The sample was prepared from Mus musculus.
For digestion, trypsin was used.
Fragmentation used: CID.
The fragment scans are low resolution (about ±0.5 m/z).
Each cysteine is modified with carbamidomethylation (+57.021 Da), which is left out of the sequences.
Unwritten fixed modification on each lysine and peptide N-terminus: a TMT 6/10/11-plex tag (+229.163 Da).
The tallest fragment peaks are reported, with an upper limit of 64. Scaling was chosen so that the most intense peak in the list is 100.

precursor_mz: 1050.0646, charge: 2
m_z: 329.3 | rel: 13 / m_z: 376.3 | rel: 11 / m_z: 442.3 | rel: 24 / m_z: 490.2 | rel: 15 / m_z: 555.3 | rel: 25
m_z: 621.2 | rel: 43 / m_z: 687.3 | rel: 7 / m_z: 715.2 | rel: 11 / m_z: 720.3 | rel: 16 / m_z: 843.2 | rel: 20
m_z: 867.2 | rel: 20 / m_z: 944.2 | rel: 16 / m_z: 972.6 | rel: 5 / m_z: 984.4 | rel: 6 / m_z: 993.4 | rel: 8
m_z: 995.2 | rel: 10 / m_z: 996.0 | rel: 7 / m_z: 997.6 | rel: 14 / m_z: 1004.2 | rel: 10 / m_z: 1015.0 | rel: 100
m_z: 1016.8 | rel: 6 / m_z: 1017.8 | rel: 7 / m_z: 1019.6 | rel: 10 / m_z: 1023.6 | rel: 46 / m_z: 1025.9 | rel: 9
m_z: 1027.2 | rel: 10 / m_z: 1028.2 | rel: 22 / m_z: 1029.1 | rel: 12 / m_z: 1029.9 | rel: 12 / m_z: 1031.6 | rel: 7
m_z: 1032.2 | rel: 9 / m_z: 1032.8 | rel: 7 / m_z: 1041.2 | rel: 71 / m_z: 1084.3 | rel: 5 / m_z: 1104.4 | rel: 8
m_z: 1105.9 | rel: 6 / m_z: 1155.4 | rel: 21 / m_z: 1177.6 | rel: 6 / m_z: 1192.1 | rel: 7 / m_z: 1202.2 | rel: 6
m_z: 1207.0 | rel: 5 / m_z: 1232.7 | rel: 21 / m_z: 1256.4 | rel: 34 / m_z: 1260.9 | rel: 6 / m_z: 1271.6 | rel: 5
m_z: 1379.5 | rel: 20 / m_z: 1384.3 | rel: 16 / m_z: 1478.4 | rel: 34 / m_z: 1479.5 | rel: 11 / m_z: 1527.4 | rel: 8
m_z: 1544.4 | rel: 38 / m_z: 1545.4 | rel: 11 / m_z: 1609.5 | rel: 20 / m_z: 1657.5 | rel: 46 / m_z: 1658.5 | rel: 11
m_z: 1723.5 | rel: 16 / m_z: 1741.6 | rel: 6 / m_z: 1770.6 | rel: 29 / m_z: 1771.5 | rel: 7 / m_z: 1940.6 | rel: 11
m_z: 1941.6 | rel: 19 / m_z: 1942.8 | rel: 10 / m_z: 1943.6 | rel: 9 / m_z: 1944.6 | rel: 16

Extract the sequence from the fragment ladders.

Precursor at m/z 1050.0646 and 2+, hence neutral mass 2098.115 Da.

y ions read from the C-terminal end; the starting point is water plus a proton (19.018):
y1 376.3: +357.3 = K(+229.16)
y2 490.2: +113.9 = N
y3 621.2: +131.0 = M
y4 720.3: +99.1 = V
y5 867.2: +146.9 = F
y6 995.2: +128.0 = Q
y7 1155.4: +160.2 = C(+57.02)
y8 1256.4: +101.0 = T
y9 1384.3: +127.9 = Q
y10 1544.4: +160.1 = C(+57.02)
y11 1657.5: +113.1 = L/I
y12 1770.6: +113.1 = L/I
Subtracting the last y ion from MH+: 328.5 = V with the terminal +229.16

b-ion ladder, read starting at the N-terminus, from a single proton (1.007):
b2 442.3: +441.3 = a gap consistent with D + P, or L/I + V, after taking off the terminal +229.16
b3 555.3: +113.0 = L/I
b4 715.2: +159.9 = C(+57.02)
b5 843.2: +128.0 = Q
b6 944.2: +101.0 = T
b7 1104.4: +160.2 = C(+57.02)
b9 1379.5: +275.1 = a gap consistent with C(+57.02) + D, or F + Q, or M(+15.99) + Q
b10 1478.4: +98.9 = V
b11 1609.5: +131.1 = M
b12 1723.5: +114.0 = N
Whole peptide (MH+, less water) minus the last b ion: 357.6 = K(+229.16)

The match is VILCQTCQFVMNK (calculated mass 2098.114 Da). Note that the steps do not separate L from I.

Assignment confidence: high
Annotated peaks:
376.3  y_1
442.3  b_2
490.2  y_2
555.3  b_3
621.2  y_3
687.3  a_4
715.2  b_4
720.3  y_4
843.2  b_5
867.2  y_5
944.2  b_6
995.2  y_6
996.0  y_6 isotope
1041.2  prec-H2O++
1104.4  b_7
1155.4  y_7
1256.4  y_8
1379.5  b_9
1384.3  y_9
1478.4  b_10
1479.5  b_10 isotope
1527.4  y_10-NH3
1544.4  y_10
1545.4  y_10 isotope
1609.5  b_11
1657.5  y_11
1658.5  y_11 isotope
1723.5  b_12
1770.6  y_12
1771.5  y_12 isotope